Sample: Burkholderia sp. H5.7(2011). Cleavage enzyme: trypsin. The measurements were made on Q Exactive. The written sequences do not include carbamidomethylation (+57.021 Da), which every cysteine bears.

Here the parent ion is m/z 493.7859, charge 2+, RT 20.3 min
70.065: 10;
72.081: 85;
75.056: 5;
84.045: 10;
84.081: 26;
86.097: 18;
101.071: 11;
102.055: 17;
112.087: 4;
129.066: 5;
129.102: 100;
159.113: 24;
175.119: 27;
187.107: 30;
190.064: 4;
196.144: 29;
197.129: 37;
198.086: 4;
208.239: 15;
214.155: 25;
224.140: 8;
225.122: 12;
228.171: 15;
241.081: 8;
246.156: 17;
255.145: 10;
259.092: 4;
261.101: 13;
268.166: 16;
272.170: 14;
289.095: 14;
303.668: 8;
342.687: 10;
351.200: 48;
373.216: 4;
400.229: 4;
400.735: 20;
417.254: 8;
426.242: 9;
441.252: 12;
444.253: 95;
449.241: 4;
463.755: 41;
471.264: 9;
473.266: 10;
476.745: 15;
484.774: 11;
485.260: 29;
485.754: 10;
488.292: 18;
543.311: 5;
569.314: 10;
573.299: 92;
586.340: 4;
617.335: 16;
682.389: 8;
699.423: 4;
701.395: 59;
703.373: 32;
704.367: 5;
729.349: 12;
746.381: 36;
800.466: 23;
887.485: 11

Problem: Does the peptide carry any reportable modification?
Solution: None.

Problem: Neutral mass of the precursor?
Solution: With 1.00728 as the proton mass, (m/z − 1.00728) × 2 = 985.557 Da.

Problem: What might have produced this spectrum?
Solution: VSVKEATPR
Certainty: 99%
Close rivals: none

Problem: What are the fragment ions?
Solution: 70.065: Imm-P, 72.081: Imm-V, 84.045: Imm-E-H2O, 84.081: Imm-K-NH3, 102.055: Imm-E, 112.087: Imm-R-NH3, 159.113: a2, 175.119: y1, 187.107: b2, 228.171: int VK, 255.145: y2-NH3, 268.166: b3-H2O, 272.170: y2, 342.687: y6-NH3++, 351.200: y6++, 373.216: y3, 400.735: y7++, 426.242: y4-H2O, 444.253: y4, 484.774: p-H2O++, 543.311: b5, 573.299: y5, 701.395: y6, 800.466: y7, 887.485: y8